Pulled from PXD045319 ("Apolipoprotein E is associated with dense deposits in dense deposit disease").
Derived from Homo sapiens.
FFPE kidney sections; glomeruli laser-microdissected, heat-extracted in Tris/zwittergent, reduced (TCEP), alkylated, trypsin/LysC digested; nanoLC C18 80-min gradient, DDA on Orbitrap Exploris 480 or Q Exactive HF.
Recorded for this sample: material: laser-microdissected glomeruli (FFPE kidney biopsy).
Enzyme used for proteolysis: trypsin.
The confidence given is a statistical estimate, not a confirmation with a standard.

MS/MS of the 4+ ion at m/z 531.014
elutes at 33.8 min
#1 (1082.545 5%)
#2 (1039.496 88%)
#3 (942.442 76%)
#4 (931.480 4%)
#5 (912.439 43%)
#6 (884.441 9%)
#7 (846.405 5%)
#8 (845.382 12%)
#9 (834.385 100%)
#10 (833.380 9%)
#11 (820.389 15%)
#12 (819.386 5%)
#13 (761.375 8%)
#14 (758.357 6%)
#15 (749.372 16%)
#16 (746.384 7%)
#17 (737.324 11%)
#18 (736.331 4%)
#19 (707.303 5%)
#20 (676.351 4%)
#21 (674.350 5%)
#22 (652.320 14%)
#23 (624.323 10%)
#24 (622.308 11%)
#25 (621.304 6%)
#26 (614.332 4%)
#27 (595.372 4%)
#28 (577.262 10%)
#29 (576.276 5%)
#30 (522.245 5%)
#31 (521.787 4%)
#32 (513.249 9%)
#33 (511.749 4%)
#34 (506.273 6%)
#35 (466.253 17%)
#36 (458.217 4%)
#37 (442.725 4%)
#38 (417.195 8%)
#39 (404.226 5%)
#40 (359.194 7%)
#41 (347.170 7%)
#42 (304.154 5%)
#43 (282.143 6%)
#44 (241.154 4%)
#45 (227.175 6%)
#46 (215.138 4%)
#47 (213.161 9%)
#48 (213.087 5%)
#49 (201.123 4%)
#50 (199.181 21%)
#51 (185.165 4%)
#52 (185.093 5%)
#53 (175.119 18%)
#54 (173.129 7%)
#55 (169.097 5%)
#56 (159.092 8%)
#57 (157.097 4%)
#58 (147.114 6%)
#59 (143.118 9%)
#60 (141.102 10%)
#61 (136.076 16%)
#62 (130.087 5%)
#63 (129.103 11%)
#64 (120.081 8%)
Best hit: WDRPPPYVAPPSYEGPHR, probability 99%
Modifications: none; Chemical formula: C99H137N27O26; Protein: Dendrin (DDN, O94850); Location: 221-238; Species: Homo sapiens; Observed mass: 2120.027 Da
Annotation:
#1 (1082.545 5%) = b9
#2 (1039.496 88%) = y9
#3 (942.442 76%) = y8
#4 (931.480 4%) = ?
#5 (912.439 43%) = b7
#6 (884.441 9%) = a7
#7 (846.405 5%) = ?
#8 (845.382 12%) = y7
#9 (834.385 100%) = ?
#10 (833.380 9%) = ?
#11 (820.389 15%) = ?
#12 (819.386 5%) = b14-18^2
#13 (761.375 8%) = ?
#14 (758.357 6%) = y6
#15 (749.372 16%) = b6
#16 (746.384 7%) = ?
#17 (737.324 11%) = ?
#18 (736.331 4%) = ?
#19 (707.303 5%) = ?
#20 (676.351 4%) = ?
#21 (674.350 5%) = ?
#22 (652.320 14%) = b5
#23 (624.323 10%) = a5
#24 (622.308 11%) = ?
#25 (621.304 6%) = ?
#26 (614.332 4%) = ?
#27 (595.372 4%) = ?
#28 (577.262 10%) = ?
#29 (576.276 5%) = ?
#30 (522.245 5%) = ?
#31 (521.787 4%) = ?
#32 (513.249 9%) = ?
#33 (511.749 4%) = ?
#34 (506.273 6%) = ?
#35 (466.253 17%) = y4
#36 (458.217 4%) = b3
#37 (442.725 4%) = ?
#38 (417.195 8%) = ?
#39 (404.226 5%) = ?
#40 (359.194 7%) = ?
#41 (347.170 7%) = y9^3
#42 (304.154 5%) = ?
#43 (282.143 6%) = internal PPS
#44 (241.154 4%) = ?
#45 (227.175 6%) = ?
#46 (215.138 4%) = ?
#47 (213.161 9%) = ?
#48 (213.087 5%) = ?
#49 (201.123 4%) = ?
#50 (199.181 21%) = ?
#51 (185.165 4%) = ?
#52 (185.093 5%) = internal PS
#53 (175.119 18%) = y1
#54 (173.129 7%) = ?
#55 (169.097 5%) = internal AP
#56 (159.092 8%) = imm. W
#57 (157.097 4%) = internal PS-28
#58 (147.114 6%) = ?
#59 (143.118 9%) = ?
#60 (141.102 10%) = internal AP-28
#61 (136.076 16%) = imm. Y
#62 (130.087 5%) = ?
#63 (129.103 11%) = ?
#64 (120.081 8%) = ?